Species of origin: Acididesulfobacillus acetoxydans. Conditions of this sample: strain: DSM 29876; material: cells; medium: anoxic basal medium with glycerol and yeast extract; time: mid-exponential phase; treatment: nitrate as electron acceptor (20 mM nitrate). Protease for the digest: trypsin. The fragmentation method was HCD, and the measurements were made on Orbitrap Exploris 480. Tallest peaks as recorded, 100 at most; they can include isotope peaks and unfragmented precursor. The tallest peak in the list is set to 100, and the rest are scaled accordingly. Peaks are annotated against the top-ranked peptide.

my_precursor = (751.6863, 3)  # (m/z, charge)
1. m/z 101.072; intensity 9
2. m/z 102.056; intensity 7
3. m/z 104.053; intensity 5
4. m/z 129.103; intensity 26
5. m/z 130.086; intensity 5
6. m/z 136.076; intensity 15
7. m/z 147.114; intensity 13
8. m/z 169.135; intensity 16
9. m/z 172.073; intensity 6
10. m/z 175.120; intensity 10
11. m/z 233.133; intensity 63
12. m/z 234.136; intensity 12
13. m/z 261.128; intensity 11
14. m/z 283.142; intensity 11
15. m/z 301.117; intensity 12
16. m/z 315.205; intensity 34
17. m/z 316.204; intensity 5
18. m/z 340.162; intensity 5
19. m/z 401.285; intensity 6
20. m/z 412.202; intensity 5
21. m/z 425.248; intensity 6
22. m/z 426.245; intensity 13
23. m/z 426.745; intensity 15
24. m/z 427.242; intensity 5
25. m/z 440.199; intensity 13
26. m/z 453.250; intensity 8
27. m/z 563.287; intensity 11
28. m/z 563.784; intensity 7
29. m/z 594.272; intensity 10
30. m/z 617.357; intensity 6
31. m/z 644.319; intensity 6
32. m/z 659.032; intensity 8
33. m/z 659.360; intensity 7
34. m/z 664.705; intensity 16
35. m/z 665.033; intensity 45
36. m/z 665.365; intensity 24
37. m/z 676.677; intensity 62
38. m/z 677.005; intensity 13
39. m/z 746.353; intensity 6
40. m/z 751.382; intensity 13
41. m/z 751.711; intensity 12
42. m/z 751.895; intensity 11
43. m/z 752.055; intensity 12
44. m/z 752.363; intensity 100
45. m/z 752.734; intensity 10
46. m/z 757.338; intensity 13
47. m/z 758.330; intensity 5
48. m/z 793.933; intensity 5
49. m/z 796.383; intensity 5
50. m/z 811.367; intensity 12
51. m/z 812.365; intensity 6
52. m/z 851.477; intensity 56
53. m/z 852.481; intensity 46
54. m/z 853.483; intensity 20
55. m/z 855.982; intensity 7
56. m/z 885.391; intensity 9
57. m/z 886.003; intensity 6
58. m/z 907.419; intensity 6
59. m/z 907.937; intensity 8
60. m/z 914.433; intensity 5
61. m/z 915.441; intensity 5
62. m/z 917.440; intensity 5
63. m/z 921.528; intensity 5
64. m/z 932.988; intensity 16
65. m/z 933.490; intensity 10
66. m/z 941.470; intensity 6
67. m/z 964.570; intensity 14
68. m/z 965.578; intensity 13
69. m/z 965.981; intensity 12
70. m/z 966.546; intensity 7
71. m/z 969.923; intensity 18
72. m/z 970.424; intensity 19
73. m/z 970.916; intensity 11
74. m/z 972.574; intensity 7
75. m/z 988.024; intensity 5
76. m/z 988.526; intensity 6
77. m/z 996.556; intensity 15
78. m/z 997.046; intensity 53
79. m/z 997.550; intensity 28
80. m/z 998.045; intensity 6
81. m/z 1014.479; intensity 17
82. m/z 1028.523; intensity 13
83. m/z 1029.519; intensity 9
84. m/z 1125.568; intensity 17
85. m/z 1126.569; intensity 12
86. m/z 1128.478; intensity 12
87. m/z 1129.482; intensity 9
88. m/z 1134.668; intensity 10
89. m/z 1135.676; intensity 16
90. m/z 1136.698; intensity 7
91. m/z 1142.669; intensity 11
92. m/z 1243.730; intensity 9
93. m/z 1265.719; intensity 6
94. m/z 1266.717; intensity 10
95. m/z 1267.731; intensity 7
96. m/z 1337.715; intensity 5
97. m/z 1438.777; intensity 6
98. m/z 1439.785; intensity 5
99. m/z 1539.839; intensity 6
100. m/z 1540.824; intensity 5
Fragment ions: y1 147.11; y3 315.21; y8 941.47; y9 1028.52; y10 1125.57; y10++ 563.29; y16++ 907.42; b4 440.20; b6 594.27; b7 757.34; b8 885.39; b10 1128.48; b17++ 969.92; y1-H2O 129.10; y1-NH3 130.09; a4 412.20; imm(Q) 101.07; imm(E) 102.06; imm(M) 104.05; imm(Y) 136.08; y10++ 13C 563.78; b17++ 13C 970.42; y9 13C 1029.52; y10 13C 1126.57; b10 13C 1129.48
Suggested sequence: PPNMPGYQENPSGYKYDPAK (0.99)
PTMs: none
Formula: C101H145N25O32S
Precursor mass error: +7.2 ppm
Intensity explained: 22%
Protein: Heme-binding protein A (DEACI_2838, A0A8S0Y3K4)
Species: Acididesulfobacillus acetoxydans
Order taken from the database: P1-M4, P5-G6, E9-N10, G13-D17, P18-A19